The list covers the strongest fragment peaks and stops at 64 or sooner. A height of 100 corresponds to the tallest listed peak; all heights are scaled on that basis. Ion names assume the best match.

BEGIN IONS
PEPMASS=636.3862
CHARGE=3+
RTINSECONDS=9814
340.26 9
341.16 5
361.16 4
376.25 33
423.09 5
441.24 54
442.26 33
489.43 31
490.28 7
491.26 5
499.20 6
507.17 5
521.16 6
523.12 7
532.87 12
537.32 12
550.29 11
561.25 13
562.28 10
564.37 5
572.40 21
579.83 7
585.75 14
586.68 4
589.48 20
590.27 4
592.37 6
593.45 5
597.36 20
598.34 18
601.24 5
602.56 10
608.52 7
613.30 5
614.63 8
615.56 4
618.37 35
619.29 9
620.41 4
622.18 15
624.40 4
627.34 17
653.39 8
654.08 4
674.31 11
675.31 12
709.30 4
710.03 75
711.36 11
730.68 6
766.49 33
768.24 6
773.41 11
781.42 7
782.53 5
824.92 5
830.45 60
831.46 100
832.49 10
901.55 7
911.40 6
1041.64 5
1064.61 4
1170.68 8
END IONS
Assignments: y1 at 376.25, y2 at 489.43, y3 at 602.56, y4 at 730.68, b7 at 1064.61, b7²⁺ at 532.87, b8²⁺ at 589.48, b9²⁺ at 653.39, b10²⁺ at 710.03, b11²⁺ at 766.49, y2+i at 490.28
Candidates:
1) (+229.16)-VFTMQDLLQLIK(+229.16): 0.90
Elemental formula: C83[13C]8H153N17[15N]2O22S
Error: +0.0 ppm
Cleavages seen: 5 of 11
Source protein: Centriole and centriolar satellite protein OFD1 (OFD1, O75665)
Observed mass: 1906.137 Da
Residues the ladder does not order: V1-L7

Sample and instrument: This sample is of Homo sapiens origin. Sample conditions: fraction: 18. The protease used was trypsin. Which instrument and fragmentation? Orbitrap Fusion Lumos and CID. Fragments were measured at unit resolution, so match them within 0.5 m/z.